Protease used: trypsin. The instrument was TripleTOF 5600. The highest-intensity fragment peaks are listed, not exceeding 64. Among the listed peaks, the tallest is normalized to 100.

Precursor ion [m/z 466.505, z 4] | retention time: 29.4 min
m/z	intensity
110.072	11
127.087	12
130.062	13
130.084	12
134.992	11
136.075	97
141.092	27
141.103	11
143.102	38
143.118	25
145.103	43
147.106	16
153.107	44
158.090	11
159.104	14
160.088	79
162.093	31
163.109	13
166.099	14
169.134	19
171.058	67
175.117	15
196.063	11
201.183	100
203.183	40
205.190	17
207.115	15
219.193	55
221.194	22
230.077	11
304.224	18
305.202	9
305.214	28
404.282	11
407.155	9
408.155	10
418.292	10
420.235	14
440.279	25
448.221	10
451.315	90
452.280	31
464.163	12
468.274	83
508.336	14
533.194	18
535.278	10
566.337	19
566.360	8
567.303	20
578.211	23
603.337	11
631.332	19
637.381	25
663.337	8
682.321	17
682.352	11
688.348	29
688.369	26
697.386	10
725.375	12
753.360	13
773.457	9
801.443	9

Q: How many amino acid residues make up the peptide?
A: Residues: 11.

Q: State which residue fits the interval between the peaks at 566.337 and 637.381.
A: The spacing comes out at 71.044. That corresponds to alanine (A), residue mass 71.037.

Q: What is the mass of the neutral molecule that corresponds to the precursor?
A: Result 1861.991 Da; calc: (m/z − 1.00728) × 4.

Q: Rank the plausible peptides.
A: (itraq8)-YYGINDPVADK(itraq8)
Reliability: 0.99

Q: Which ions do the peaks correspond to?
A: 136.075 = imm. Y, 440.279 = a1, 451.315 = y1, 468.274 = b1, 566.337 = y2, 603.337 = a2, 631.332 = b2, 637.381 = y3, 688.369 = b3, 801.443 = b4